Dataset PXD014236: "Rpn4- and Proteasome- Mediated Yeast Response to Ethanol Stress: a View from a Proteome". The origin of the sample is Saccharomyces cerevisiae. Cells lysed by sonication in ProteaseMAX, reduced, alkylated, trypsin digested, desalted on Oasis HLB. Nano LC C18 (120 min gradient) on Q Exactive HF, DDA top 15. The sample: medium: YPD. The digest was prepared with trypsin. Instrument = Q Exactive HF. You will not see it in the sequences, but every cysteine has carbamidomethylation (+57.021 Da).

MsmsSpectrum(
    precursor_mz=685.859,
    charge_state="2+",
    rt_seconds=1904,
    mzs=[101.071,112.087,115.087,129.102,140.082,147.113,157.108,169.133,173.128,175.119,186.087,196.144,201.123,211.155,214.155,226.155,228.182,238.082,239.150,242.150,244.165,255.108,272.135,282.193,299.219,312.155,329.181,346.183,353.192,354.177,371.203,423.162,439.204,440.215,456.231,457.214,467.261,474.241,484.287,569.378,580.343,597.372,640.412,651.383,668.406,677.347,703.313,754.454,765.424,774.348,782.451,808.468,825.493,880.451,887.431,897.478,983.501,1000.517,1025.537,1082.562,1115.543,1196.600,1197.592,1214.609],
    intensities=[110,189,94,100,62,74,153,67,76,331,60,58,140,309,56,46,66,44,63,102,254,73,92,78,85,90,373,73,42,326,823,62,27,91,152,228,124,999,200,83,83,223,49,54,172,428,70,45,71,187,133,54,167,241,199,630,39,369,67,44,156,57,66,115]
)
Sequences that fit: {"RVDIIANDQGNR": "99%"}
Mods: none | Chemical formula: C55H95N21O20 | Calculated monoisotopic mass: 1369.7062 Da | Observed mass: 1369.703 Da
Peak annotations:
mz,ion
175.12,y1
346.18,y3
474.24,y4
703.31,y6
774.35,y7
887.43,y8
1000.52,y9
1115.54,y10
1214.61,y11
371.20,b3
484.29,b4
597.37,b5
668.41,b6
782.45,b7
897.48,b8
1025.54,b9
1082.56,b10
1196.60,b11
157.11,y1-18
272.14,y2-17
456.23,y4-18
457.21,y4-17
1197.59,y11-17
239.15,b2-17
353.19,b3-18
354.18,b3-17
467.26,b4-17
580.34,b5-17
651.38,b6-17
765.42,b7-17
880.45,b8-17
228.18,a2
569.38,a5
640.41,a6
754.45,a7
677.35,precursor-17^2
186.09,int(AN)
101.07,imm(Q)
112.09,imm(R-17)